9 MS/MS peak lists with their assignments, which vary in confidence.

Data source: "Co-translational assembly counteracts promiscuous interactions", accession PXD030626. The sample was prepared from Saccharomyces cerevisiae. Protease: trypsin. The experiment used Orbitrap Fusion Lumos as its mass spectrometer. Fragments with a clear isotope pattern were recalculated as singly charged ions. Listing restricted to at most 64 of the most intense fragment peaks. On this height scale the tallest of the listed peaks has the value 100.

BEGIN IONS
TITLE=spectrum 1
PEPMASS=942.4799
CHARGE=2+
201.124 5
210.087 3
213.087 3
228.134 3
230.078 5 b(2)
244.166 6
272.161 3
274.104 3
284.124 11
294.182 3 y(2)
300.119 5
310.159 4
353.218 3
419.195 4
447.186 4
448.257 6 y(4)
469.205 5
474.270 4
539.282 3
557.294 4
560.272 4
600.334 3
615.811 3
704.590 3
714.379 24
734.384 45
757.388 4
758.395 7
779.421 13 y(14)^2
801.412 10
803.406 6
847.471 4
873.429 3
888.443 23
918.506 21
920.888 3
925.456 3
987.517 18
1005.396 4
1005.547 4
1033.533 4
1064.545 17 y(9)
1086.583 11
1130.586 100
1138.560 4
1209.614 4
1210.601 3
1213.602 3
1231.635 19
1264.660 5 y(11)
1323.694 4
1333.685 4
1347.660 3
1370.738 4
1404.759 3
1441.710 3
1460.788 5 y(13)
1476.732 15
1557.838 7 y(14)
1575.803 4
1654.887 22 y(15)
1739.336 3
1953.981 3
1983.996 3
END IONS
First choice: DNPPPVTVPYQDIPGFK (confidence 0.90)
From protein: Purine nucleoside phosphorylase (PNP1, Q05788)
Position in protein: 58-74
Order not fixed by the main ion series: D1-N2, P5-V6, T7-V8, P9-I13, P14-G15, F16-K17

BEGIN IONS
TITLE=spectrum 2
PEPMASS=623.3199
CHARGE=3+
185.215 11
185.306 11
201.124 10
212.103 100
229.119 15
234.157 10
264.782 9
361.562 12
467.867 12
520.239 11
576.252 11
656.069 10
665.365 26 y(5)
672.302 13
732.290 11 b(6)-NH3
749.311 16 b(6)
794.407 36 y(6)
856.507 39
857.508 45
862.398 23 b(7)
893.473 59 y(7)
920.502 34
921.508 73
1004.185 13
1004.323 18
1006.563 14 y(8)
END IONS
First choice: YNDLDQIIVEYLQNK (confidence 0.90)
From protein: Transcription elongation factor SPT6 (SPT6, P23615)
Position in protein: 1329-1343
Order not fixed by the main ion series: Y1-Q6, Y11-K15

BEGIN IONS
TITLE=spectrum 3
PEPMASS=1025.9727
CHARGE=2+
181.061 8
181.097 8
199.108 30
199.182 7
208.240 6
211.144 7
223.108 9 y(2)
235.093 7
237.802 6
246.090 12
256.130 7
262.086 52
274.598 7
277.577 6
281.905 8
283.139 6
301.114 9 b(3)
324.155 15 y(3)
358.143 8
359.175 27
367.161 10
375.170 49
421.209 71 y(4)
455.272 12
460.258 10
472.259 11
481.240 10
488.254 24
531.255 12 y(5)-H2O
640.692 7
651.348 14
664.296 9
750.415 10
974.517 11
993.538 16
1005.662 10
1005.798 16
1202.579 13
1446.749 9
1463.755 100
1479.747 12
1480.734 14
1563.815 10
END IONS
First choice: DGQPLMLMNSAMNVQPTGF (confidence 0.60); alternatively something else (confidence 0.40)

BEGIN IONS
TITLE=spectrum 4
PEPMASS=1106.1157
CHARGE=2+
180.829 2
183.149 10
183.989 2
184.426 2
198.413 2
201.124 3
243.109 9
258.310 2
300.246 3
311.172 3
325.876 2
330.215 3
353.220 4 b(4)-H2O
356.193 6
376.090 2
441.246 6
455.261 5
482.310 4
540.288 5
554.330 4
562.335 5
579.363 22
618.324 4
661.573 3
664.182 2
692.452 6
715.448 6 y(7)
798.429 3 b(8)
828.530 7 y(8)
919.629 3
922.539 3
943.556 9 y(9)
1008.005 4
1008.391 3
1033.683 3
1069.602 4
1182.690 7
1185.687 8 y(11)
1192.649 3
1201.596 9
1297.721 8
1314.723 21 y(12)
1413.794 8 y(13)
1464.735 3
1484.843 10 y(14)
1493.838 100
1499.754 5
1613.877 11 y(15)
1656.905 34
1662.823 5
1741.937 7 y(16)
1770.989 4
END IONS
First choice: IGVTVQEAVEEIDIGGVTLLR (confidence 0.90)
From protein: Bifunctional purine biosynthesis protein ADE16 (ADE16, P54113)
Position in protein: 114-134
Order not fixed by the main ion series: I1-V5, E11-I12, G15-R21
Apparently also in the isolation window: VVNQLYPVDLFTELPPPIR (2+, m/z 1105.61): b(4) 441.25, y(4) 482.31, b(5) 554.33, y(5) 579.36, y(8) 922.54, y(9) 1069.60, y(10) 1182.69, y(11) 1297.72, y(13) 1493.84, y(14) 1656.91

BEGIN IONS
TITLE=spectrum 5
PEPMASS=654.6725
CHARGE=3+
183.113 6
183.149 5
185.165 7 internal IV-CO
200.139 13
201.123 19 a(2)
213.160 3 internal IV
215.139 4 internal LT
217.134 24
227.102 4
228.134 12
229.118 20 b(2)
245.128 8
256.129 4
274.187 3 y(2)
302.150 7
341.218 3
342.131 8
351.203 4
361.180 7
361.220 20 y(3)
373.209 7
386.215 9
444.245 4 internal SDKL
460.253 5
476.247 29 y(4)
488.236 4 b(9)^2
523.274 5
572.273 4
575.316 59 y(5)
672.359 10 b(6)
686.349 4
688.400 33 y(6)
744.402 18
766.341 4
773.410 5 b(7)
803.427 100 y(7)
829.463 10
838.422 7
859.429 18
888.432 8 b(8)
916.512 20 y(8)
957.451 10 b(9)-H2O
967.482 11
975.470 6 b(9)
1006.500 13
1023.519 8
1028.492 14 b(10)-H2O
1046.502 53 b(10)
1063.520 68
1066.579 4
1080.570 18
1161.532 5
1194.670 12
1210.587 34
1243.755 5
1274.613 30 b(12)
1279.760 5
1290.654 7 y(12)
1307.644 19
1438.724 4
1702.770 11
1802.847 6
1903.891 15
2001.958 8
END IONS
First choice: IDSDKLTDSAIDIVDSVR (confidence 0.99)
From protein: DNA-directed RNA polymerase I subunit RPA49 (RPA49, Q01080)
Position in protein: 149-166
Order not fixed by the main ion series: I1-D2, S3-L6, V17-R18

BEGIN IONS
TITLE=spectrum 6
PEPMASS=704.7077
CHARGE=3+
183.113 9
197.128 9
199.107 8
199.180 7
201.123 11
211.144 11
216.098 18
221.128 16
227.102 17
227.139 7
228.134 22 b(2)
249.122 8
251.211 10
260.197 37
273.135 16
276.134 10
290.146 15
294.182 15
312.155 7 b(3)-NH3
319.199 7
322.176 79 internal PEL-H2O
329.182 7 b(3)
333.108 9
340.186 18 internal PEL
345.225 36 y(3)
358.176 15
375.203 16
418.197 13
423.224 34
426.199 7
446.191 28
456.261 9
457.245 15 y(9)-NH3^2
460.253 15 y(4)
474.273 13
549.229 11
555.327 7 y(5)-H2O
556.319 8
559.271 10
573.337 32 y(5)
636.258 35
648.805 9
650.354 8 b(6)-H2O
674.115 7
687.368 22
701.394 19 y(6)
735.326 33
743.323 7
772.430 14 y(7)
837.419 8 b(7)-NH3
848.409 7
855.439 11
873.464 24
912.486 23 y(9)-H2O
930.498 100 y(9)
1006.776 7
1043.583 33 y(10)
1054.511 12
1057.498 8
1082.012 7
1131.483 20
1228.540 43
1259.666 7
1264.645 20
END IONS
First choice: INTPELWSQIGTAQLDGLR (confidence 0.99)
From protein: Clathrin heavy chain (CHC1, P22137)
Position in protein: 1108-1126
Order not fixed by the main ion series: I1-N2, P4-Q9, G11-T12, G17-R19

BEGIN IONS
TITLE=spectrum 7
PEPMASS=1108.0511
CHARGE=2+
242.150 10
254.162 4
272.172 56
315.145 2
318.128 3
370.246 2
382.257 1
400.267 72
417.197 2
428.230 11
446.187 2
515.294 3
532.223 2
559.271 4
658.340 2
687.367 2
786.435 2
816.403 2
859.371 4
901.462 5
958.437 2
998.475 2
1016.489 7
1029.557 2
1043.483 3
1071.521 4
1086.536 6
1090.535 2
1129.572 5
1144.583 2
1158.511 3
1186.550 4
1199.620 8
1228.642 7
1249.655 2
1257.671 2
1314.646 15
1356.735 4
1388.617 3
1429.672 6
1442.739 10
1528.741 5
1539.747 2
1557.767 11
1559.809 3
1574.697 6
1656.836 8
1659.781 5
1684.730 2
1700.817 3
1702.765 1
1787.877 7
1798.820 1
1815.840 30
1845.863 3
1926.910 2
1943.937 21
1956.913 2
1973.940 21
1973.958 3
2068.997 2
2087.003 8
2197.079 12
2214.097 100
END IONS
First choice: no peptide assigned

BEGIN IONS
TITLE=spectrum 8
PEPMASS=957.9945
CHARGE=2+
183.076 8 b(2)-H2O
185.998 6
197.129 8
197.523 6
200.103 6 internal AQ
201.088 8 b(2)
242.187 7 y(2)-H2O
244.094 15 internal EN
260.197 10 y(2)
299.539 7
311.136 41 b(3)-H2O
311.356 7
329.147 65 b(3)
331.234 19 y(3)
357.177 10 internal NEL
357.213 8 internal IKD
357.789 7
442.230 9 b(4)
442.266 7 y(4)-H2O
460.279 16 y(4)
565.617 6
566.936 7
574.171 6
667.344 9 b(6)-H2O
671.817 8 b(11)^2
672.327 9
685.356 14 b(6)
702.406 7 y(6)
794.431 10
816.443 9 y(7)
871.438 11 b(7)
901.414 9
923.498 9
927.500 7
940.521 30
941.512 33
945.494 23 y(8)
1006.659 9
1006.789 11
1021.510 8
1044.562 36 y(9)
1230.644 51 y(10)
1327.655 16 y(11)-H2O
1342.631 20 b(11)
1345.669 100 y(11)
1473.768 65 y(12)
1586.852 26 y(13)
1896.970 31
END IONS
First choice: EAQIKDWVENELEALK (confidence 0.99)
From protein: Fatty acid synthase subunit alpha (FAS2, P19097)
Position in protein: 1456-1471
Order not fixed by the main ion series: E1-A2, L15-K16

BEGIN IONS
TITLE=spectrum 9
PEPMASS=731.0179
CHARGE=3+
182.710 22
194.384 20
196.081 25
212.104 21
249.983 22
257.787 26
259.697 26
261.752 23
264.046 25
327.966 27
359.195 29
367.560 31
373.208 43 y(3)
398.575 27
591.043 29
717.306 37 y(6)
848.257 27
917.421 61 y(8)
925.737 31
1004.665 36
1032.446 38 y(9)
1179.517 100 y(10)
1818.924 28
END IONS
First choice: NNLDLLETVFDSLDNDPEK (confidence 0.90)
From protein: Ankyrin repeat-containing protein YGL242C (YGL242C, P53066)
Position in protein: 19-37
Order not fixed by the main ion series: N1-V9, S12-L13, D14-D16, P17-K19